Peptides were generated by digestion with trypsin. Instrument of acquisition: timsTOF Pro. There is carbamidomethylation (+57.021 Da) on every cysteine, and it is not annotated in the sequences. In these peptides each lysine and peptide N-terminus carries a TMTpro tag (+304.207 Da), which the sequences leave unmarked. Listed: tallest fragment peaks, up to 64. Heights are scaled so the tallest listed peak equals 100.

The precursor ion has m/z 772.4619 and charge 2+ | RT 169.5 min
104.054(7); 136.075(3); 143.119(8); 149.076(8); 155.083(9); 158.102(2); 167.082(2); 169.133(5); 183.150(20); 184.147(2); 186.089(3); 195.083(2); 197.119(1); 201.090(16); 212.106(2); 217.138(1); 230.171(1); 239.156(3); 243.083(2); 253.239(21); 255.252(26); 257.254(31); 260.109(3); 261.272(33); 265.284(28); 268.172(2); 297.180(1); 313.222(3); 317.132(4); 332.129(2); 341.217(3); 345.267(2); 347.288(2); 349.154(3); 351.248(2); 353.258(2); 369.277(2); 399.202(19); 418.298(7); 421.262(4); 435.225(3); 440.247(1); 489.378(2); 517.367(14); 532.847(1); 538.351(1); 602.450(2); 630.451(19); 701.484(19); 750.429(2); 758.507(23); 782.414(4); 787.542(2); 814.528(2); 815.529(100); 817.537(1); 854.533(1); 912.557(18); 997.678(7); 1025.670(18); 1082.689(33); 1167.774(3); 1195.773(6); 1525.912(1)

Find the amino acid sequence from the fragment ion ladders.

For the precursor at m/z 772.4619 in charge state 2+, the neutral mass is 1542.909 Da.

Here is the b series, read from the N-terminus and starting from a proton (1.007):
b1 418.298: +417.291 = L/I with the terminal +304.21
b2 517.367: +99.069 = V
b3 630.451: +113.084 = L/I
b4 701.484: +71.033 = A
b5 758.507: +57.023 = G
b6 815.529: +57.022 = G
b8 1025.670: +210.141 = a gap (could be L/I + P, in either order)
b9 1082.689: +57.019 = G
b10 1195.773: +113.084 = L/I
What remains between the final b ion and the whole peptide (MH+, less water)? 330.13 = residues not identified by this step

Sequence with mass gaps: LVLAGG[gap 210.141]GL[gap 330.13]. Mass does not tell L from I, so L stands for either.

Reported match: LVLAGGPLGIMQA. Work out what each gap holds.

PL weighs 210.137, for the gap of 210.141.
MQA weighs 330.136, for the gap of 330.13.
Total: 1542.913 Da calculated, 1542.909 Da from the precursor.

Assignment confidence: 99%
Fragment ions: immonium M 104.054; internal-GP 155.083; internal-AGG 186.089; y2-NH3 201.090; y3-NH3 332.129; internal-VLAG 341.217; y3 349.154; b1 418.298; b2 517.367; a3 602.450; b3 630.451; b4 701.484; b5 758.507; b6 815.529; a8 997.678; b8 1025.670; b9 1082.689; a10 1167.774; b10 1195.773